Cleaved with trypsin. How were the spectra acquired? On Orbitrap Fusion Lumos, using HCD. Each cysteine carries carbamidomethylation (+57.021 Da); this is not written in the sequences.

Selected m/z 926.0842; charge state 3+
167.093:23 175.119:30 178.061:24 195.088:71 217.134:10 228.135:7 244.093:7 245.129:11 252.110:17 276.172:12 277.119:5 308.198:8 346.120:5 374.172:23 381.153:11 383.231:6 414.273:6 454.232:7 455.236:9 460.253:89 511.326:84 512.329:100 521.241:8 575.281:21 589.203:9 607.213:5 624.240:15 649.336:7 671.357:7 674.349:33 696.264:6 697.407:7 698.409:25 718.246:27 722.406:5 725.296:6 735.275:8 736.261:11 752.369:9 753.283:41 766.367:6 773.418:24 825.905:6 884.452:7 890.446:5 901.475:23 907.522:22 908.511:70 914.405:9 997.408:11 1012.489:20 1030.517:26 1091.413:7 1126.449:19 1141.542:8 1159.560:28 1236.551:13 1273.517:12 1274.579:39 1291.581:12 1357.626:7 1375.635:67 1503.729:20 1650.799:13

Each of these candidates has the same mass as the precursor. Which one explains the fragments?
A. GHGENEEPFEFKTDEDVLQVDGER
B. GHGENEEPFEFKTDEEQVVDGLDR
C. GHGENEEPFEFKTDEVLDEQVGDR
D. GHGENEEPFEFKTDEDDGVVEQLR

GHGENEEPFEFKTDEEQVVDGLDR, labeled B. Compare the matched b and y ions: 21 for A, 25 for B, 20 for C and 20 for D.

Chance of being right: 0.99
Annotated peaks: y4 at 460.253 | b2 at 195.088 | y12 at 1375.635 | b7 at 753.283 | y11 at 1274.579 | y6 at 674.349 | y1 at 175.119 | y10 at 1159.560 | y9 at 1030.517 | y7 at 773.418 | int EPF at 374.172 | a2 at 167.093 | y8 at 901.475 | y5 at 575.281 | y17 2+ at 1012.489 | y13 at 1503.729 | b10 at 1126.449 | b3 at 252.110 | b6 at 624.240 | y14 at 1650.799 | int FK at 276.172 | b11 at 1273.517 | y22 2+ at 1291.581 | int PF at 245.129 | b4 at 381.153 | b9 at 997.408 | b7-NH3 at 736.261 | int PF-CO at 217.134 | y13 2+ at 752.369 | b7-H2O at 735.275 | int PFEF at 521.241 | y19 2+ at 1141.542 | y8-NH3 at 884.452 | int QV at 228.135 | y12-H2O at 1357.626 | int EN at 244.093 | int PFEFK at 649.336 | y14 2+ at 825.905 | int FE at 277.119 | b6-NH3 at 607.213